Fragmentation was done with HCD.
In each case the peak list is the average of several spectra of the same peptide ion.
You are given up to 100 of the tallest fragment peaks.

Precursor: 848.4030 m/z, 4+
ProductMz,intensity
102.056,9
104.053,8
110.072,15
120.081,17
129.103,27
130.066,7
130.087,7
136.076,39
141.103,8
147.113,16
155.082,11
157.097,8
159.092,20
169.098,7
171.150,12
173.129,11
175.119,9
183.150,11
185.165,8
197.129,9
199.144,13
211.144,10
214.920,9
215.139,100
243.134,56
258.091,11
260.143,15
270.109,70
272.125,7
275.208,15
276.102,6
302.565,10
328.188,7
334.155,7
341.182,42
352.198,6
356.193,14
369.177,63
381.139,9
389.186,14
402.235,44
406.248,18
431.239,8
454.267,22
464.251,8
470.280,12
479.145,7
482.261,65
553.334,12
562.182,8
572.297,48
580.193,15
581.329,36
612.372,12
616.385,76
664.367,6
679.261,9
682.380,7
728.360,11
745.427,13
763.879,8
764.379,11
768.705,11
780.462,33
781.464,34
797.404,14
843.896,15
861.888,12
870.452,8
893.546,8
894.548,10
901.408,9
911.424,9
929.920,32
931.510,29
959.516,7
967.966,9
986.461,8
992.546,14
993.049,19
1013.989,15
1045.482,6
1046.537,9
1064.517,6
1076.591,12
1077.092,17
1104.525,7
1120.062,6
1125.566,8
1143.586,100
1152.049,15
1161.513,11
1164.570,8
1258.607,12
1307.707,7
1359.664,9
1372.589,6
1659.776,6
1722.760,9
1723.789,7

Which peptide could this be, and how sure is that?
DISEMNRIEPGDVLVTDM(ox)TDPDWEPIMKK
Confidence: 0.99
Other contenders: none in contention

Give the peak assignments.
147.113 y(1) | 275.208 y(2) | 406.248 y(3) | 616.385 y(5) | 745.427 y(6) | 931.510 y(7) | 1046.537 y(8) | 1143.586 y(9) | 572.297 y(9) 2+ | 1258.607 y(10) | 1359.664 y(11) | 1722.760 y(14) | 861.888 y(14) 2+ | 911.424 y(15) 2+ | 967.966 y(16) 2+ | 1152.049 y(20) 2+ | 129.103 y(1)-H2O | 130.087 y(1)-NH3 | 1125.566 y(9)-H2O | 1120.062 y(20)-CH4SO 2+ | 843.896 precursor-H2O 4+ | 270.109 int. PGD | 272.125 int. GDV | 328.188 int. DVL | 369.177 int. PGDV | 470.280 int. PIMK | 479.145 int. DM(ox)TD | 482.261 int. PGDVL | 581.329 int. PGDVLV | 102.056 Imm-E | 104.053 Imm-M | 159.092 Imm-W | 1723.789 y(14) iso1